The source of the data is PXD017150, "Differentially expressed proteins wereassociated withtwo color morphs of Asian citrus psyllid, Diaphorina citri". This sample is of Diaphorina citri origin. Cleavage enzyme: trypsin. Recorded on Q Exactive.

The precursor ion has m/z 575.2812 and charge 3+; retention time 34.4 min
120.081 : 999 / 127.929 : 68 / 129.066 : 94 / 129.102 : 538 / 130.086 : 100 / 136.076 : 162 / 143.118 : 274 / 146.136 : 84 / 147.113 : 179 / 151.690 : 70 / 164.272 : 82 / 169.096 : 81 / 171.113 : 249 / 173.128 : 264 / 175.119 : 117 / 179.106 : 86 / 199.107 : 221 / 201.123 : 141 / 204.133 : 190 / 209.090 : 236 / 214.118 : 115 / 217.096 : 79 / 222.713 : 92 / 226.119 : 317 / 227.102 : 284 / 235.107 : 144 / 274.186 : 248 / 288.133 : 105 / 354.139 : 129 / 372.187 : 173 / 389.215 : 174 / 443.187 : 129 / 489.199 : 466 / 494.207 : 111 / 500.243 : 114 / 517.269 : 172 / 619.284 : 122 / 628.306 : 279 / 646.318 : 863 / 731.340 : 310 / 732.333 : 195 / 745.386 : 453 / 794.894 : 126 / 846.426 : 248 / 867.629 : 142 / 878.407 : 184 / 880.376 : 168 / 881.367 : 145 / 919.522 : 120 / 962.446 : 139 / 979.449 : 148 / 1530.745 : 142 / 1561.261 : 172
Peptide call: NKPEFDFTVEQNAGK
Match confidence: 99%
Elemental formula: C76H114N20O26
Monoisotopic mass: 1722.8213 Da
Mass error: +0.3 ppm
Cleavages seen: 9 of 14
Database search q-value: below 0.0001
Species: Diaphorina citri
Measured neutral mass: 1722.822 Da
Ion assignments: 120.081 [imm F] | 129.066 [internal AG] | 129.102 [y(1)-H2O] | 130.086 [y(1)-NH3] | 147.113 [y(1)] | 173.128 [internal TV-CO] | 199.107 [internal PE-CO] | 201.123 [internal TV] | 204.133 [y(2)] | 209.090 [internal PE-H2O] | 226.119 [b(2)-NH3] | 227.102 [internal PE] | 372.187 [y(4)-NH3] | 389.215 [y(4)] | 443.187 [internal EQNA] | 489.199 [internal PEFD] | 500.243 [y(5)-NH3] | 517.269 [y(5)] | 628.306 [y(11)++] | 646.318 [y(6)] | 731.340 [b(6)] | 732.333 [y(13)-H2O++] | 745.386 [y(7)] | 846.426 [y(8)] | 878.407 [b(7)] | 979.449 [b(8)]